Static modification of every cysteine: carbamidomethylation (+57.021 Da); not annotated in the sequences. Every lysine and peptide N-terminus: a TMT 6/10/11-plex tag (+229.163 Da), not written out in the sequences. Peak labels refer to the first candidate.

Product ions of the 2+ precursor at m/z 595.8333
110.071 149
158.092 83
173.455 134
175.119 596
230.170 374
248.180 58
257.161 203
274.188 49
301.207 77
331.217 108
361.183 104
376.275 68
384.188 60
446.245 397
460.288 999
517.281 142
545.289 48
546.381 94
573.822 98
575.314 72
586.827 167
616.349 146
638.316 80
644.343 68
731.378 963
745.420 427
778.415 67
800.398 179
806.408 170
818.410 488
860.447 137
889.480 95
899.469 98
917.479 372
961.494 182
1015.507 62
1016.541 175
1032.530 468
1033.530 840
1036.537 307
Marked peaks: 158.092 y1-NH3, 175.119 y1, 230.170 whole tag, 257.161 y2-NH3, 274.188 y2, 331.217 b1, 446.245 b2, 460.288 y4, 517.281 b3, 575.314 y5, 586.827 p-H2O²⁺, 616.349 b4, 731.378 b5, 745.420 y7, 800.398 b6-H2O, 818.410 b6, 860.447 y8, 889.480 a7, 899.469 b7-H2O, 917.479 b7, 1016.541 b8
Putative peptide: TDAVDSVVR
ID confidence: firm, 99%
Runners-up: none
Theoretical neutral mass: 1189.6506 Da; Matched intensity: 67%; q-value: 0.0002; Protein: Staphylococcal nuclease domain-containing protein 1 (SND1, Q7KZF4); Position in protein: 811-819

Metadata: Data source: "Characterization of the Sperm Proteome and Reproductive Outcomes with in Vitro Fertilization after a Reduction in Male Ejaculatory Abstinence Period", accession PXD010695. Organism(s): Homo sapiens. The sample: material: sperm from semen; clinical group: normal. Cleavage enzyme: trypsin. Which instrument and fragmentation? Orbitrap Fusion and HCD.